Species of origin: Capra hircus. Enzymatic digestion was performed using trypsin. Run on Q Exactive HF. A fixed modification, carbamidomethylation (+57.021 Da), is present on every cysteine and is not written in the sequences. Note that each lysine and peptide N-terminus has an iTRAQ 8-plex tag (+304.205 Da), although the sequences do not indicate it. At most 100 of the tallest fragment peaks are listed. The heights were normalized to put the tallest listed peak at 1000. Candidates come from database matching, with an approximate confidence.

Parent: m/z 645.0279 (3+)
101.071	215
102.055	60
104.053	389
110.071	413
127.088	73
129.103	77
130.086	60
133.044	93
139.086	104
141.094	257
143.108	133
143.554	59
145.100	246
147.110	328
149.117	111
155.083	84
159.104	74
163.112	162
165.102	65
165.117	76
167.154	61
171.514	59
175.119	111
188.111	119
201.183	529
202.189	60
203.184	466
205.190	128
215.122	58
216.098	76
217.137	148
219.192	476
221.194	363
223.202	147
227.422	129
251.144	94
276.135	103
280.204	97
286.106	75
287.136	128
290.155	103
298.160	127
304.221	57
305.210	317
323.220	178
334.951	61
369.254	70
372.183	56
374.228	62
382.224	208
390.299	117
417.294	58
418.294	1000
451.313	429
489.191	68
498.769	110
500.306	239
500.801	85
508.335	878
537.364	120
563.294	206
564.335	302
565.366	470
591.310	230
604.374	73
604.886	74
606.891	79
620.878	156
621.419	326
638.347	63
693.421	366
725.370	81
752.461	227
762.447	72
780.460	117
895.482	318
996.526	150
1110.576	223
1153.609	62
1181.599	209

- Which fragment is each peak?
  451.313 (y1 +K), 508.335 (y2 +G), 621.419 (y3 +L), 752.461 (y4 +M), 1153.609 (y8), 418.294 (b1 +L), 565.366 (b2 +F), 693.421 (b3 +Q), 780.460 (b4 +S), 895.482 (b5 +D), 996.526 (b6 +T), 1110.576 (b7 +N), 1181.599 (b8 +A), 762.447 (b4-H2O), 390.299 (a1), 537.364 (a2), 287.136 (internal-TNA), 101.071 (Imm-Q), 104.053 (Imm-M), 305.210 (tag ion)

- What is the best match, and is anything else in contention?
    LFQSDTNAMLGK - 99%

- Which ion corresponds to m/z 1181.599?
  What appears at m/z 1181.599 is b8, namely the first 8 residues (LFQSDTNA), charge 1+.

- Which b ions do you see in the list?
  b1, b2, b3, b4, b5, b6, b7 and b8.

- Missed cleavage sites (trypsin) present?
  Missed sites: 0.